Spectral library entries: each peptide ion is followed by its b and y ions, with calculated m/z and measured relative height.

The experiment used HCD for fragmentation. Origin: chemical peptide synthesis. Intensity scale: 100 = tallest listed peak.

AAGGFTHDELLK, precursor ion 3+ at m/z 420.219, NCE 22
558.788: 100 "y10++"
594.306: 33 "y11++"
143.081: 13 "b2"
530.277: 5 "y9++"
147.113: 3 "y1"
428.232: 3 "y7++"
501.766: 3 "y8++"
754.409: 3 "y6"
617.350: 2 "y5"
855.457: 2 "y7"
260.197: 1 "y2"

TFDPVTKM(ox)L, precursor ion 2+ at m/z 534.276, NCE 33
704.401: 100 "y6"
249.123: 48 "b2"
508.280: 42 "y4"
364.150: 40 "b3"
819.428: 40 "y7"
352.704: 28 "y6++"
407.232: 23 "y3"
279.137: 18 "y2"
607.348: 13 "y5"
132.102: 5 "y1"
410.218: 4 "y7++"
461.203: 4 "b4"
560.271: 3 "b5"
661.319: 3 "b6"
789.414: 2 "b7"
936.450: 2 "b8"
966.496: 1 "y8"

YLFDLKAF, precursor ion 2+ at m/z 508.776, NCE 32
740.398: 100 "y6"
277.155: 65 "b2"
365.218: 65 "y3"
478.302: 59 "y4"
593.329: 45 "y5"
166.086: 34 "y1"
853.482: 27 "y7"
237.123: 17 "y2"

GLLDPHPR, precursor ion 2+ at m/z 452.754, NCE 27
506.283: 100 "y4"
253.645: 32 "y4++"
171.113: 23 "b2"
621.310: 23 "y5"
734.394: 21 "y6"
367.701: 15 "y6++"
272.172: 13 "y2"
284.197: 7 "b3"
399.224: 7 "b4"
311.159: 6 "y5++"
409.231: 3 "y3"
633.336: 3 "b6"
424.243: 2 "y7++"
175.119: 1 "y1"

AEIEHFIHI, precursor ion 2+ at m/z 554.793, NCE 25
489.246: 100 "b8++"
454.753: 70 "y7++"
795.415: 57 "y6"
201.087: 47 "b2"
269.161: 47 "y2"
840.425: 47 "b7"
666.372: 46 "y5"
519.274: 25 "y8++"
908.499: 25 "y7"
314.171: 20 "b3"
580.273: 20 "b5"
727.341: 20 "b6"
132.102: 19 "y1"
529.313: 18 "y4"
443.214: 15 "b4"

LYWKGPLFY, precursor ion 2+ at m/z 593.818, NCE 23
910.482: 100 "y7"
1005.556: 39 "b8"
277.155: 36 "b2"
858.487: 34 "b7"
182.081: 33 "y1"
329.150: 26 "y2"
503.281: 14 "b8++"
724.403: 14 "y6"
1073.546: 14 "y8"
596.308: 8 "y5"
537.276: 7 "y8++"
463.234: 6 "b3"
455.745: 4 "y7++"
591.329: 3 "b4"
429.747: 2 "b7++"
539.286: 2 "y4"
648.350: 2 "b5"
745.403: 2 "b6"

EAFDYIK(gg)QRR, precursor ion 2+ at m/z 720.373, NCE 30
489.286: 100 "y6++"
655.852: 22 "y9++"
175.119: 11 "y1"
201.087: 6 "b2"
1265.627: 6 "b9"
546.799: 5 "y7++"
620.333: 5 "y8++"
463.182: 4 "b4"
626.246: 3 "b5"
407.754: 2 "y5++"
701.417: 2 "y4"
348.155: 1 "b3"
459.279: 1 "y3"

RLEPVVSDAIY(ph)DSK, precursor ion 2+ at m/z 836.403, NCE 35
896.484: 100 "b8"
234.145: 79 "y2"
967.521: 54 "b9"
592.201: 48 "y4"
1080.605: 39 "b10"
399.235: 36 "b3"
1438.661: 33 "b12"
694.425: 28 "b6"
147.113: 27 "y1"
595.356: 27 "b5"
776.323: 24 "y6"
349.172: 21 "y3"
978.382: 15 "y8"
705.286: 10 "y5"
781.457: 9 "b7"
1273.571: 9 "y11"
1323.634: 9 "b11"
270.192: 7 "b2"
891.350: 4 "y7"
1077.450: 4 "y9"
484.264: 3 "b9++"

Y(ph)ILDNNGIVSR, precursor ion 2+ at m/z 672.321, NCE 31
987.522: 100 "y9"
874.438: 92 "y8"
357.121: 49 "b2"
759.411: 45 "y7"
262.151: 39 "y2"
361.219: 35 "y3"
531.325: 24 "y5"
645.368: 18 "y6"
175.119: 10 "y1"
494.265: 8 "y9++"
470.205: 6 "b3"
474.303: 6 "y4"
585.232: 2 "b4"
870.339: 2 "b7"

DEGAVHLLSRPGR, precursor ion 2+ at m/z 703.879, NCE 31
646.365: 100 "y12++"
581.844: 39 "y11++"
468.280: 18 "y8++"
329.193: 17 "y3"
373.135: 14 "b4"
609.263: 11 "b6"
722.347: 10 "b7"
302.098: 9 "b3"
685.410: 8 "y6"
517.815: 7 "y9++"
798.494: 7 "y7"
935.553: 7 "y8"
175.119: 6 "y1"
572.326: 6 "y5"
1078.564: 6 "b10"
835.431: 4 "b8"
472.204: 3 "b5"
553.333: 3 "y10++"
245.077: 2 "b2"
1232.638: 2 "b12"
485.294: 1 "y4"
922.463: 1 "b9"
1034.622: 1 "y9"

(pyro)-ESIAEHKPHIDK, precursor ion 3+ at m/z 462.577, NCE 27
537.788: 100 "y9++"
437.748: 51 "y7++"
620.309: 45 "b11++"
502.270: 26 "y8++"
609.336: 23 "y5"
147.113: 20 "y1"
312.155: 20 "b3"
383.193: 13 "b4"
305.171: 12 "y5++"
594.330: 12 "y10++"
369.219: 11 "y6++"
262.140: 10 "y2"
506.254: 10 "b9++"
777.389: 9 "b7"
375.224: 7 "y3"
562.796: 7 "b10++"
199.071: 6 "b2"
737.430: 6 "y6"
512.283: 5 "y4"
649.294: 4 "b6"
637.846: 2 "y11++"

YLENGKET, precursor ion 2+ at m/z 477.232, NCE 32
677.310: 100 "y6"
277.155: 67 "b2"
548.267: 46 "y5"
120.066: 42 "y1"
434.225: 38 "y4"
790.394: 37 "y7"
377.203: 24 "y3"
406.197: 8 "b3"
834.399: 6 "b7"
395.701: 4 "y7++"